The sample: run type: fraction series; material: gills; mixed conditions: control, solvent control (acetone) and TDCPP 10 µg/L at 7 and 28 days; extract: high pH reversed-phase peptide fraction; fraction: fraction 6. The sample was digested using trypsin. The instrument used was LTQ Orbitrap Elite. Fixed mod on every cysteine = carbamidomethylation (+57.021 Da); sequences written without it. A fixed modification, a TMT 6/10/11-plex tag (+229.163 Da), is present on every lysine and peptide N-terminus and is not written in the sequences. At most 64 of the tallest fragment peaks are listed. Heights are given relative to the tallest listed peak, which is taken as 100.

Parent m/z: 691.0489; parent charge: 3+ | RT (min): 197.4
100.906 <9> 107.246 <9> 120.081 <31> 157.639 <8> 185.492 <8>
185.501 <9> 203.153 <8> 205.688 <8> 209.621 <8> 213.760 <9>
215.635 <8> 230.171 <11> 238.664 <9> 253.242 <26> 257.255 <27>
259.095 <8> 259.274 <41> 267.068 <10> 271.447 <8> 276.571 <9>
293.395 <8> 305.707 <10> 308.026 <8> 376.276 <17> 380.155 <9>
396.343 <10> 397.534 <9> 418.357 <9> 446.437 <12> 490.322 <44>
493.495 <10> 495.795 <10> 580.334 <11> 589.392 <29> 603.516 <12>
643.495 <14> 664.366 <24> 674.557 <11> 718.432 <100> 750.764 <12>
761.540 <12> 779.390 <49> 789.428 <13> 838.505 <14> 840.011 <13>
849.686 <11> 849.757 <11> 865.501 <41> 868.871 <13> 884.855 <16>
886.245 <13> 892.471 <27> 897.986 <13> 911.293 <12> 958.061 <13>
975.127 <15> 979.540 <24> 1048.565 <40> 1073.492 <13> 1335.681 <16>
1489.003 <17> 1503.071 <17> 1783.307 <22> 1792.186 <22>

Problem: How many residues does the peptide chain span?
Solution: Number of residues: 13.

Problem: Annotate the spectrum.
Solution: 376.276 y1 +K, 664.366 y3 +CQ, 779.390 y4 +D, 892.471 y5 +I, 490.322 b2 +IF, 589.392 b3 +V, 718.432 b4 +E, 865.501 b5 +F, 979.540 b6 +N, 1335.681 y9-H2O, 1048.565 b7-H2O, 120.081 immonium F, 230.171 cleaved tag

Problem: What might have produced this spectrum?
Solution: IFVEFNSIIDCQK
Match confidence: 99%

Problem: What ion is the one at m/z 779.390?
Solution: What appears at m/z 779.390 is y4, namely the last 4 residues (DCQK), charge 1+.